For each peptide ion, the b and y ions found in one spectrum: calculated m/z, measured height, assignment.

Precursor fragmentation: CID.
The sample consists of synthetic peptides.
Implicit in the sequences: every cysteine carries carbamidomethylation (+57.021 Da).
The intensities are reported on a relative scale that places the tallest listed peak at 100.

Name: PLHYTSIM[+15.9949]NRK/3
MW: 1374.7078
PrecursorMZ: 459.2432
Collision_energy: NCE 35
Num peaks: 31
147.113 1 y1+
152.111 1 y2++
174.605 1 b3++
209.132 1 y3++
211.144 8 b2+
256.137 1 b4++
282.650 1 y4++
303.214 1 y2+
306.661 1 b5++
339.192 2 y5++
348.203 6 b3+
350.177 2 b6++
382.708 3 y6++
417.257 3 y3+
433.232 5 y7++
480.236 1 b8++
511.266 1 b4+
514.763 27 y8++
537.258 1 b9++
564.292 7 y4+
583.293 100 y9++
612.314 2 b5+
615.308 3 b10++
639.835 15 y10++
677.376 1 y5+
699.346 3 b6+
764.408 2 y6+
812.430 1 b7+
865.456 2 y7+
959.466 1 b8+
1028.519 1 y8+

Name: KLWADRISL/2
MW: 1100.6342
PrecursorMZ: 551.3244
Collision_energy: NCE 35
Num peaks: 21
219.134 4 y2+
242.186 11 b2+
250.155 1 b4++
302.177 1 y5++
332.218 2 y3+
385.719 10 b6++
428.266 22 b3+
430.735 4 y7++
442.261 14 b7++
485.777 61 b8++
487.277 3 y8++
488.319 20 y4+
499.303 6 b4+
603.346 12 y5+
614.330 9 b5+
674.383 34 y6+
770.431 2 b6+
860.462 100 y7+
883.515 4 b7+
970.547 3 b8+
973.547 53 y8+

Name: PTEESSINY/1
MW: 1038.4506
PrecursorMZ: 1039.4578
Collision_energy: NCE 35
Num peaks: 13
296.124 1 y2+
328.150 15 b3+
409.208 4 y3+
457.193 68 b4+
496.240 3 y4+
544.225 60 b5+
583.272 7 y5+
631.257 31 b6+
712.315 8 y6+
744.341 47 b7+
841.357 34 y7+
858.384 100 b8+
942.405 2 y8+

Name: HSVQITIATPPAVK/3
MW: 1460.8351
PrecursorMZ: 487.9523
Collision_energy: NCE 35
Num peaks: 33
147.113 1 y1+
159.113 1 y3++
225.098 1 b2+
226.616 1 b4++
246.181 1 y2+
256.166 1 y5++
283.158 1 b5++
306.689 2 y6++
317.218 1 y3+
333.682 15 b6++
342.208 2 y7++
390.224 18 b7++
398.750 3 y8++
414.271 1 y4+
425.743 34 b8++
449.274 3 y9++
452.225 3 b4+
476.267 100 b9++
511.324 17 y5+
524.793 1 b10++
565.309 6 b5+
608.838 1 b12++
612.372 25 y6+
619.379 1 y12++
658.372 3 b13++
662.895 1 y13++
666.357 11 b6+
683.409 19 y7+
779.441 8 b7+
796.493 3 y8+
850.478 1 b8+
897.540 1 y9+
951.526 1 b9+

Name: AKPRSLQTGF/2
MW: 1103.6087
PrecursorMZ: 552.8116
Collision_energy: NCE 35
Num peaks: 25
166.086 3 y1+
200.139 11 b2+
223.108 3 y2+
270.666 1 b5++
297.192 1 b3+
324.155 7 y3+
327.208 1 b6++
391.238 3 b7++
404.719 1 y7++
441.761 17 b8++
452.214 5 y4+
453.246 20 y8++
453.293 20 b4+
470.272 27 b9++
517.293 4 y9++
540.325 1 b5+
565.298 1 y5+
652.330 1 y6+
653.409 10 b6+
781.468 25 b7+
808.431 1 y7+
882.516 2 b8+
905.484 100 y8+
939.537 2 b9+
1033.579 1 y9+

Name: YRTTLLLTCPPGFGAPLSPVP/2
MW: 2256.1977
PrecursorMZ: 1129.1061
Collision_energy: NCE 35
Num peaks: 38
320.172 1 b2+
399.224 8 y4+
421.219 2 b3+
512.308 1 y5+
522.267 3 b4+
609.361 50 y6+
610.329 14 b10++
635.351 12 b5+
680.398 5 y7+
687.366 3 b12++
737.419 19 y8+
748.435 40 b6+
789.411 1 b14++
861.519 56 b7+
873.456 4 b16++
884.488 7 y9+
941.509 19 y10+
962.567 59 b8+
1022.040 38 b19++
1038.562 14 y11+
1047.574 1 y20++
1122.598 23 b9+
1135.615 34 y12+
1219.650 13 b10+
1295.645 42 y13+
1316.703 2 b11+
1373.725 8 b12+
1396.693 27 y14+
1509.777 16 y15+
1520.793 37 b13+
1577.814 9 b14+
1622.861 7 y16+
1648.852 100 b15+
1735.945 1 y17+
1745.904 1 b16+
1836.993 1 y18+
1858.988 19 b17+
1946.020 33 b18+

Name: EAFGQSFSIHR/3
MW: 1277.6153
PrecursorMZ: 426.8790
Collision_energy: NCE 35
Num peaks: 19
156.593 1 y2++
175.119 1 y1+
201.087 1 b2+
213.135 1 y3++
256.651 5 y4++
312.178 1 y2+
330.185 22 y5++
348.155 1 b3+
373.701 72 y6++
405.177 1 b4+
425.262 1 y3+
466.241 100 y8++
512.294 1 y4+
533.235 1 b5+
620.267 1 b6+
659.362 1 y5+
746.394 1 y6+
767.336 1 b7+
931.474 1 y8+

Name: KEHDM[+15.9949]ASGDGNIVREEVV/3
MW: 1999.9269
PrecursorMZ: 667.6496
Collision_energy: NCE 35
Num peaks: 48
198.106 1 b3++
217.155 2 y2+
258.145 1 b2+
316.174 1 y5++
329.137 1 b5++
346.197 1 y3+
365.708 1 y6++
395.204 1 b3+
408.171 2 b7++
422.250 1 y7++
436.682 1 b8++
475.240 1 y4+
479.272 2 y8++
494.195 6 b9++
510.231 4 b4+
522.706 4 b10++
565.296 3 y10++
579.728 7 b11++
593.807 1 y11++
631.341 8 y5+
636.270 36 b12++
637.323 9 y12++
657.266 2 b5+
685.804 7 b13++
728.303 1 b6+
730.409 16 y6+
746.359 2 y14++
763.854 3 b14++
803.872 1 y15++
815.335 1 b7+
828.376 5 b15++
843.493 3 y7+
872.357 2 b8+
872.402 2 y16++
892.897 100 b16++
936.923 2 y17++
942.431 85 b17++
957.536 1 y8+
987.384 1 b9+
1014.558 2 y9+
1044.405 1 b10+
1129.585 2 y10+
1158.448 1 b11+
1186.606 1 y11+
1271.532 1 b12+
1273.638 1 y12+
1344.675 1 y13+
1370.600 1 b13+

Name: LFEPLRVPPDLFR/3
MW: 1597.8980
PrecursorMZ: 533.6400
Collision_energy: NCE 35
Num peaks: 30
175.119 2 y1+
218.139 1 y3++
261.160 16 b2+
322.187 2 y2+
324.179 1 y5++
372.706 17 y6++
390.202 9 b3+
422.240 3 y7++
428.258 10 b7++
435.271 7 y3+
476.784 10 b8++
487.255 4 b4+
500.290 2 y8++
525.311 31 b9++
550.298 2 y4+
582.824 1 b10++
600.339 2 b5+
605.359 59 y10++
639.366 2 b11++
647.351 6 y5+
669.880 100 y11++
712.900 2 b12++
743.414 18 y12++
744.404 7 y6+
756.440 2 b6+
843.472 1 y7+
855.509 7 b7+
952.561 1 b8+
999.573 1 y8+
1112.657 1 y9+

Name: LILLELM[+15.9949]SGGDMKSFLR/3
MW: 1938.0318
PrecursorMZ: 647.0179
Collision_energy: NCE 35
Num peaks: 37
218.139 1 y3++
227.175 8 b2+
288.203 1 y2+
340.259 6 b3+
391.223 1 y6++
435.271 1 y3+
448.737 2 y7++
453.344 3 b4+
477.247 1 y8++
505.758 2 y9++
522.303 2 y4+
549.274 5 y10++
582.386 4 b5+
622.792 7 y11++
650.398 1 y5+
679.334 14 y12++
695.470 2 b6+
709.375 2 b13++
743.855 29 y13++
752.891 1 b14++
781.439 1 y6+
800.397 35 y14++
826.425 1 b15++
842.506 1 b7+
856.939 100 y15++
896.466 2 y7+
913.481 3 y16++
929.538 1 b8+
953.487 1 y8+
986.559 1 b9+
1010.509 1 y9+
1043.581 1 b10+
1097.541 1 y10+
1158.608 1 b11+
1244.576 1 y11+
1289.648 1 b12+
1504.775 1 b14+